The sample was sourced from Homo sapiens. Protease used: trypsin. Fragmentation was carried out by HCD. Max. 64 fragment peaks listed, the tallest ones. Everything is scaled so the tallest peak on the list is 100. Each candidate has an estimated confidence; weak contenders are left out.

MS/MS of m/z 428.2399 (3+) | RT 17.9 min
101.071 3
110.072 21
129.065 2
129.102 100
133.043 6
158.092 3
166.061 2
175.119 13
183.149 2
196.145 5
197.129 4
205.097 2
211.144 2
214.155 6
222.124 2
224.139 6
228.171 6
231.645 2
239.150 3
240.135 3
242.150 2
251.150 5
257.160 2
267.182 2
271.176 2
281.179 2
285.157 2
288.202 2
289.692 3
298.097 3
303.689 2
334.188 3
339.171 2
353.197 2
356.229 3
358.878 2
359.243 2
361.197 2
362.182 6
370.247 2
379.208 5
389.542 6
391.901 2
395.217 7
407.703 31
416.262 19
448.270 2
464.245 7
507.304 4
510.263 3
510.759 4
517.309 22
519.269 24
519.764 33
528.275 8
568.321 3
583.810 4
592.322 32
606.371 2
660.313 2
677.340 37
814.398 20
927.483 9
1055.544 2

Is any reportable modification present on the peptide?
Yes, report carbamidomethylation on C6.

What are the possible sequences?
* VKQLHC[Carbamidomethyl]TGALR (0.99)

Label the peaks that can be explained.
101.07 [Imm-Q], 110.07 [Imm-H], 129.07 [internal GA], 133.04 [Imm-C(cam)], 158.09 [y1-NH3], 175.12 [y1], 211.14 [b2-NH3], 214.16 [internal QL-CO], 228.17 [b2], 242.15 [internal QL], 251.15 [internal LH], 257.16 [internal KQ], 271.18 [y2-NH3], 288.20 [y2], 298.10 [internal HC[Carbamidomethyl]], 303.69 [b5++], 339.17 [y6++], 356.23 [b3], 359.24 [y3], 370.25 [internal KQL], 379.21 [internal QLH], 395.22 [y10+++], 407.70 [y7++], 416.26 [y4], 464.25 [y8++], 507.30 [internal KQLH], 517.31 [y5], 519.27 [y9-H2O++], 519.76 [y9-NH3++], 528.28 [y9++], 583.81 [y10-NH3++], 592.32 [y10++], 606.37 [b5], 660.31 [y6-NH3], 677.34 [y6], 814.40 [y7], 927.48 [y8], 1055.54 [y9]